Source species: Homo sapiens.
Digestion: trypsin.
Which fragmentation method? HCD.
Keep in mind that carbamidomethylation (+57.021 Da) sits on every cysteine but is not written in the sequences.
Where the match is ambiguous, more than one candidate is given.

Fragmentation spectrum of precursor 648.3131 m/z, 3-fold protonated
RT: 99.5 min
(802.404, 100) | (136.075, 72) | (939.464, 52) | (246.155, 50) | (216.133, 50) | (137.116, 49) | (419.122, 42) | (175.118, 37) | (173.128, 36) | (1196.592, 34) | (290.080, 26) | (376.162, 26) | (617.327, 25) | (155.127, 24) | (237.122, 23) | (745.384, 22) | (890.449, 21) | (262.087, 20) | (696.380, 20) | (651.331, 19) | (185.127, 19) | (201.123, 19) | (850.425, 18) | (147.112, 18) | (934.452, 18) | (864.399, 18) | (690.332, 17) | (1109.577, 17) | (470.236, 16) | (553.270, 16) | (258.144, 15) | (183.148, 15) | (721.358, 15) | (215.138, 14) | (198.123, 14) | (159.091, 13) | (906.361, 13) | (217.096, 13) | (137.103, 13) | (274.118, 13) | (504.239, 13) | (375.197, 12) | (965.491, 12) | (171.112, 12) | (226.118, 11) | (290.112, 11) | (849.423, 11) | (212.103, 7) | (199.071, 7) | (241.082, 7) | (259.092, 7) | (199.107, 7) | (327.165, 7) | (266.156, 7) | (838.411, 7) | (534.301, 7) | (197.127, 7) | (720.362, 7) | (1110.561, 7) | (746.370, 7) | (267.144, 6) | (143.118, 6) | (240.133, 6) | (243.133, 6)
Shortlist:
1. SKCEELSGLHGQLQ[Deamidated]EAR 0.99
Modifications: deamidation on Q14 | Calculated monoisotopic mass: 1941.9214 Da | Precursor neutral mass: 1941.917 Da
What each peak is:
(802.404, 100) <y7> | (136.075, 72) <?> | (939.464, 52) <y8> | (246.155, 50) <y2> | (216.133, 50) <b2> | (137.116, 49) <?> | (419.122, 42) <int. CEE> | (175.118, 37) <y1> | (173.128, 36) <?> | (1196.592, 34) <y11> | (290.080, 26) <?> | (376.162, 26) <b3> | (617.327, 25) <y5> | (155.127, 24) <?> | (237.122, 23) <?> | (745.384, 22) <y6> | (890.449, 21) <?> | (262.087, 20) <?> | (696.380, 20) <?> | (651.331, 19) <?> | (185.127, 19) <?> | (201.123, 19) <?> | (850.425, 18) <?> | (147.112, 18) <?> | (934.452, 18) <?> | (864.399, 18) <y15^2> | (690.332, 17) <?> | (1109.577, 17) <y10> | (470.236, 16) <y8^2> | (553.270, 16) <?> | (258.144, 15) <int. LSG> | (183.148, 15) <?> | (721.358, 15) <?> | (215.138, 14) <?> | (198.123, 14) <b2-H2O> | (159.091, 13) <?> | (906.361, 13) <?> | (217.096, 13) <?> | (137.103, 13) <?> | (274.118, 13) <?> | (504.239, 13) <y4> | (375.197, 12) <y3> | (965.491, 12) <?> | (171.112, 12) <?> | (226.118, 11) <?> | (290.112, 11) <?> | (849.423, 11) <?> | (212.103, 7) <?> | (199.071, 7) <?> | (241.082, 7) <?> | (259.092, 7) <?> | (199.107, 7) <b2-NH3> | (327.165, 7) <?> | (266.156, 7) <?> | (838.411, 7) <?> | (534.301, 7) <?> | (197.127, 7) <?> | (720.362, 7) <b13^2> | (1110.561, 7) <?> | (746.370, 7) <?> | (267.144, 6) <?> | (143.118, 6) <?> | (240.133, 6) <int. LSG-H2O> | (243.133, 6) <?>